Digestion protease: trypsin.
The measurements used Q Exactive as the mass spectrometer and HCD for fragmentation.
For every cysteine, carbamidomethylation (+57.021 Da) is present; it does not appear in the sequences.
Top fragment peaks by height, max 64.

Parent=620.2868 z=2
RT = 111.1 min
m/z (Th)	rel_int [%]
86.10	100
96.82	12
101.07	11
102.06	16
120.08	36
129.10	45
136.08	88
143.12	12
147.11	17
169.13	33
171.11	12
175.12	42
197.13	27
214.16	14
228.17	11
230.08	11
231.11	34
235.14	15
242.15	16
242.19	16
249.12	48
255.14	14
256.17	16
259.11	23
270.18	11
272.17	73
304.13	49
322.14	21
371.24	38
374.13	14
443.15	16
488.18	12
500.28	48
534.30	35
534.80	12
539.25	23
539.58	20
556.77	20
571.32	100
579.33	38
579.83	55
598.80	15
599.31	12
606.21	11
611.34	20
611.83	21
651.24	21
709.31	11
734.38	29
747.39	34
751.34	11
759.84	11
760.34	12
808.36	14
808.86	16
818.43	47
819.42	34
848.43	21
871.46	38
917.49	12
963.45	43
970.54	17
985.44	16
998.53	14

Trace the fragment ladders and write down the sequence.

Converting the precursor at m/z 620.2868 (2+) to neutral mass gives 1238.559 Da.

Start at 19.018 (water plus a proton) and follow the y series from the C-terminus:
y1 175.12: +156.10 = R
y2 272.17: +97.05 = P
y3 371.24: +99.07 = V
y4 500.28: +129.04 = E
y5 571.32: +71.04 = A
y6 734.38: +163.06 = Y
y7 848.43: +114.05 = N
y8 963.45: +115.02 = D
Beyond the last y ion, up to the whole peptide (MH+): 276.12 = a gap consistent with E + F

The steps fix [gap 276.12]DNYAEVPR, where a mass stands for residues that they leave open.

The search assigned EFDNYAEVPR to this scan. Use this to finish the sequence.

Gap 276.12 -> EF (276.111)
Calculated mass 1238.557 Da; observed 1238.559 Da.

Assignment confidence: 99%
Fragment matches:
102.06	a1
120.08	imm F
136.08	imm Y
175.12	y1
249.12	a2
255.14	y2-NH3
259.11	b2-H2O
272.17	y2
371.24	y3
374.13	b3-H2O
488.18	b4-H2O
500.28	y4
571.32	y5
651.24	b5-H2O
734.38	y6
848.43	y7
963.45	y8